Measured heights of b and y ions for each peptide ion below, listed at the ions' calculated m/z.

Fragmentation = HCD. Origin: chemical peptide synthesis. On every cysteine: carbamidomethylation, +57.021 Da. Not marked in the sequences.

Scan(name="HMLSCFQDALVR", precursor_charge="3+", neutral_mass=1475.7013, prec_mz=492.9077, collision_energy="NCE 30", data={175.119: (180, "y1"), 269.107: (220, "b2"), 274.187: (110, "y2"), 315.130: (20, "b5 2+"), 382.191: (140, "b3"), 387.271: (210, "y3"), 458.309: (460, "y4"), 469.223: (150, "b4"), 573.336: (999, "y5"), 629.253: (619, "b5"), 701.394: (430, "y6"), 776.322: (150, "b6"), 848.462: (80, "y7"), 1019.407: (10, "b8"), 1090.444: (10, "b9")})

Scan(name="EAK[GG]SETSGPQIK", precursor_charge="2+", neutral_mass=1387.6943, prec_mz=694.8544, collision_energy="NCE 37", data={147.113: (160, "y1"), 201.087: (20, "b2"), 260.197: (140, "y2"), 388.255: (20, "y3"), 443.225: (350, "b3"), 485.308: (260, "y4"), 530.257: (20, "b4"), 542.330: (340, "y5"), 594.815: (50, "y10 2+"), 629.362: (340, "y6"), 659.299: (20, "b5"), 730.409: (440, "y7"), 859.452: (320, "y8"), 946.484: (999, "y9"), 1188.622: (40, "y10")})

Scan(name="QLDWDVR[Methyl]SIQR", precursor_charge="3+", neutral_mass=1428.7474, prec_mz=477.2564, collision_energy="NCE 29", data={175.119: (40, "y1"), 242.150: (20, "b2"), 337.209: (40, "y5 2+"), 386.743: (999, "y6 2+"), 444.257: (350, "y7 2+"), 503.294: (30, "y4"), 537.296: (300, "y8 2+"), 594.810: (539, "y9 2+"), 651.352: (220, "y10 2+")})

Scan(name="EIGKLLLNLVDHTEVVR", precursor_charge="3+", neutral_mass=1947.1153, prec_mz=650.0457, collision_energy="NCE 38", data={175.119: (430, "y1"), 243.134: (90, "b2"), 274.187: (60, "y2"), 300.155: (20, "b3"), 370.706: (150, "y6 2+"), 373.256: (180, "y3"), 428.220: (100, "y7 2+"), 441.276: (10, "b8 2+"), 477.754: (130, "y8 2+"), 502.298: (190, "y4"), 534.296: (120, "y9 2+"), 541.334: (70, "b5"), 591.317: (170, "y10 2+"), 603.346: (569, "y5"), 647.859: (260, "y11 2+"), 654.419: (50, "b6"), 704.401: (150, "y12 2+"), 740.405: (999, "y6"), 760.943: (80, "y13 2+"), 767.503: (20, "b7"), 853.502: (20, "y15 2+"), 855.432: (989, "y7"), 881.545: (50, "b8"), 954.500: (619, "y8"), 1067.584: (210, "y9"), 1181.627: (280, "y10"), 1294.711: (170, "y11"), 1407.795: (60, "y12")})

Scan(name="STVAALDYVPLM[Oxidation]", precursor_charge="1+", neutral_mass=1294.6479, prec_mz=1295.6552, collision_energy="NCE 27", data={166.053: (70, "y1"), 279.137: (40, "y2"), 288.155: (20, "b3"), 359.193: (60, "b4"), 376.190: (999, "y3"), 430.230: (130, "b5"), 475.258: (200, "y4"), 543.314: (90, "b6"), 638.322: (20, "y5"), 658.341: (220, "b7"), 821.404: (280, "b8"), 920.472: (200, "b9")})